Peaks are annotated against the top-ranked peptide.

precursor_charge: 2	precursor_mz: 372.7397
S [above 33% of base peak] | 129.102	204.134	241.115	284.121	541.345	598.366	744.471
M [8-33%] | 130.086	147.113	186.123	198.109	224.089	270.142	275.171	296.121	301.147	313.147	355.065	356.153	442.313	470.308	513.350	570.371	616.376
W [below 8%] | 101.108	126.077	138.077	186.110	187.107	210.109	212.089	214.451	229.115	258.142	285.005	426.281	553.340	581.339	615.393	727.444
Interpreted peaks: [(101.11, "immonium K"), (129.10, "y1-H2O"), (130.09, "y1-NH3"), (147.11, "y1"), (186.12, "y2-H2O"), (187.11, "y2-NH3"), (204.13, "y2"), (258.14, "y3-NH3"), (275.17, "y3"), (442.31, "a4"), (470.31, "b4"), (513.35, "a5"), (541.35, "b5"), (570.37, "a6"), (581.34, "b6-NH3"), (598.37, "b6"), (744.47, "precursor")]
Putative peptide: RLTVAGK - highly likely
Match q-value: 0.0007
Residues the ladder does not order: R1-V4

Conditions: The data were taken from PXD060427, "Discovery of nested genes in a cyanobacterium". Derived from Synechocystis sp. PCC 6803. The study combined ribosome profiling and deep proteomics to identify nested genes in the cyanobacterium Synechocystis sp. PCC 6803. FLAG-tagged proteins, including nested-gene products and their host-gene products, with sfGFP-FLAG as control, were expressed from a rhamnose-inducible plasmid and subjected to anti-FLAG co-immunoprecipitation in triplicate. Recorded for this sample: strain: PCC 6803 wild type; material: cells; genotype: wild type carrying rhamnose-inducible FLAG-tagged protein plasmid; medium: CD medium, high-density cultivation; time: 24 h after rhamnose induction; extract: anti-FLAG co-immunoprecipitation eluate. Digested with trypsin. The measurements were made on Q Exactive HF. Peaks come from MaxQuant's processed lists, in which most multiply charged fragments are given as 1+.